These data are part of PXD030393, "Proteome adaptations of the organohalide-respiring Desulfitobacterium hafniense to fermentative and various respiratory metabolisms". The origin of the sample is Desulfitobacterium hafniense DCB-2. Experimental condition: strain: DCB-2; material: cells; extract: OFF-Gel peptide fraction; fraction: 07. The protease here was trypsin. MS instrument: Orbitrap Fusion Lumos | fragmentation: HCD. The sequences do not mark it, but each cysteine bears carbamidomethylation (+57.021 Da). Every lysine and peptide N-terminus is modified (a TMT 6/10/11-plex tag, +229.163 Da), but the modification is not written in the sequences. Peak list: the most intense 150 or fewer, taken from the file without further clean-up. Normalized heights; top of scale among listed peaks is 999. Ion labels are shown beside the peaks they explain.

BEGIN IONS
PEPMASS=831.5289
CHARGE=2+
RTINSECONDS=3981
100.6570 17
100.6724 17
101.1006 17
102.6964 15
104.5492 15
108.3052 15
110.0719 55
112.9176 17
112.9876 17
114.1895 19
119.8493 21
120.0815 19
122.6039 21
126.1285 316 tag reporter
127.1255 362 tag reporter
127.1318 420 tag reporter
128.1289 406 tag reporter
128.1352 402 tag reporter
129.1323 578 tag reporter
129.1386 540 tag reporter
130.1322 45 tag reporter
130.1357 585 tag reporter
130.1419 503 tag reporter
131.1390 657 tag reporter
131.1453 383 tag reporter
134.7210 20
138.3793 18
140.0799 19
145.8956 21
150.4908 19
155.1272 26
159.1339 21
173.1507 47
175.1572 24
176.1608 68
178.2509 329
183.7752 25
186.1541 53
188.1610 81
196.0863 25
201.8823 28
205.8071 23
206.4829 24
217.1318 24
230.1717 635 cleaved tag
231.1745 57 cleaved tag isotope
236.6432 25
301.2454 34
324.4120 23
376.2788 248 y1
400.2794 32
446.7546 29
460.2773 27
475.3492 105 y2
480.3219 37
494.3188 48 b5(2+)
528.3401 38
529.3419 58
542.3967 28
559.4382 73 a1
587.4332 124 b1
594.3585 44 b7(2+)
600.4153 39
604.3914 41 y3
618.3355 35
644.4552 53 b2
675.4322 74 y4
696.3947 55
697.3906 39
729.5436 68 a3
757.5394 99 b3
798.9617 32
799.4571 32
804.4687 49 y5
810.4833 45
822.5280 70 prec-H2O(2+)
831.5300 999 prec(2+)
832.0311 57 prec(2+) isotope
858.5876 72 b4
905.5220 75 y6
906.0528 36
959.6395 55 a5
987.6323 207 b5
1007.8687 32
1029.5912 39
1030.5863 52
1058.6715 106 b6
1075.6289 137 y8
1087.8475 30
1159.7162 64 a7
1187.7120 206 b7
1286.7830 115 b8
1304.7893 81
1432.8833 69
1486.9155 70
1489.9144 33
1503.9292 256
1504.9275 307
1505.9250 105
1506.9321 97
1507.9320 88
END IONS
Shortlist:
  KGLTEAEVK [firm]
Modified residues: only the fixed ones
Elemental formula: C66[13C]12H135N14[15N]3O21
Monoisotopic mass: 1661.0332 Da
Precursor mass error: +6.0 ppm
Share of listed intensity explained: 75%
Bonds covered: 8 of 8
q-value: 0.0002
From protein: Dihydroorotase (pyrC, B8FT12)
Protein's organism: Desulfitobacterium hafniense
Stretches of unproven order: none